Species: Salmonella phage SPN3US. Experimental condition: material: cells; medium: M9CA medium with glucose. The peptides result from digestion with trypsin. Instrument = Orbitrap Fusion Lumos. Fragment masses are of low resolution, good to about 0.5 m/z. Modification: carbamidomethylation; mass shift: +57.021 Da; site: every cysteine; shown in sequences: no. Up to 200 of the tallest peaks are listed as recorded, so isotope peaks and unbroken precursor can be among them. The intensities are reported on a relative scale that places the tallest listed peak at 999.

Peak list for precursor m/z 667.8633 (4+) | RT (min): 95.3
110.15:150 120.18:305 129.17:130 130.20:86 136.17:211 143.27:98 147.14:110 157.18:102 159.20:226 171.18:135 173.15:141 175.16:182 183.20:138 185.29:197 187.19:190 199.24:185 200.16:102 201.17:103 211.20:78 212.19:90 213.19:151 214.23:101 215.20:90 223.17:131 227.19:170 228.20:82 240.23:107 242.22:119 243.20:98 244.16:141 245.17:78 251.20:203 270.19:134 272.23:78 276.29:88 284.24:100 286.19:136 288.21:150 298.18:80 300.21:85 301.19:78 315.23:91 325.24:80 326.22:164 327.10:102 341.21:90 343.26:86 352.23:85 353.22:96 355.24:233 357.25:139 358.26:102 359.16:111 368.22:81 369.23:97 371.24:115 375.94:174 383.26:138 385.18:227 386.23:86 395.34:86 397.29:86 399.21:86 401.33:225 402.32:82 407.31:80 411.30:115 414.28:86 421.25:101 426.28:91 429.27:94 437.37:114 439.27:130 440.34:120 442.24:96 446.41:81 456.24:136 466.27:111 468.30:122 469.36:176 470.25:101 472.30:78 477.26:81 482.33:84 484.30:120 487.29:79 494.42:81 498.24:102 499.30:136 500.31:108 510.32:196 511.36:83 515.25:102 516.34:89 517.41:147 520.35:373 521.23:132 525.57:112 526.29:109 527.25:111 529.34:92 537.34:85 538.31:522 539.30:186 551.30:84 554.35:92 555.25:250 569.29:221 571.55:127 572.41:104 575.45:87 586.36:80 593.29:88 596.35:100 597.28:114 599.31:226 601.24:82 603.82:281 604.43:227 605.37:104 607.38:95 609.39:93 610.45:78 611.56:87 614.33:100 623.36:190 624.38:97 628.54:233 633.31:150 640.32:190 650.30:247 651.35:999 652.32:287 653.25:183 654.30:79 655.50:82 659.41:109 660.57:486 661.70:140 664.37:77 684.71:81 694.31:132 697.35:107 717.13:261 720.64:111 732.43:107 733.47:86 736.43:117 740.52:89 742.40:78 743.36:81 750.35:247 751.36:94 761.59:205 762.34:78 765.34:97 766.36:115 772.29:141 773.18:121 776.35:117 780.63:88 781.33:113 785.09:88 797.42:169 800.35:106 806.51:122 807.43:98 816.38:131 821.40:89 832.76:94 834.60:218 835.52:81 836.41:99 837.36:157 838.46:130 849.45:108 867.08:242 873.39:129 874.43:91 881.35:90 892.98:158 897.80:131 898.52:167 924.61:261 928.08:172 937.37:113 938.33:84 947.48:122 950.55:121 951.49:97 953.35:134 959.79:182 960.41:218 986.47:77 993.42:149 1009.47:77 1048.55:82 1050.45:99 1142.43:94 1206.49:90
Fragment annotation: y1+ = 175.16; b2+ = 251.20; y2+ = 288.21; b3+ = 352.23; y3+ = 401.33; y3+ isotope = 402.32; b4+ = 439.27; b5-H2O+ = 520.35; b5-H2O+ isotope = 521.23; b5+ = 538.31; b5+ isotope = 539.30; b6+ = 651.35; b6+ isotope = 652.32; y11++ = 660.57; y12++ = 717.13; b7+ = 750.35; b7+ isotope = 751.36; y6+ = 800.35; b8+ = 821.40; y16++ = 924.61; y7+ = 937.37; y7+ isotope = 938.33; y18++ = 1009.47; y8+ = 1050.45; y10+ = 1206.49
Possible identities:
* HITSVLVADGDQLLGVLHM(+15.99)HDLLR (99%)
Monoisotopic mass: 2667.4167 Da; Cleavages seen: 16 of 23; Neutral mass: 2667.424 Da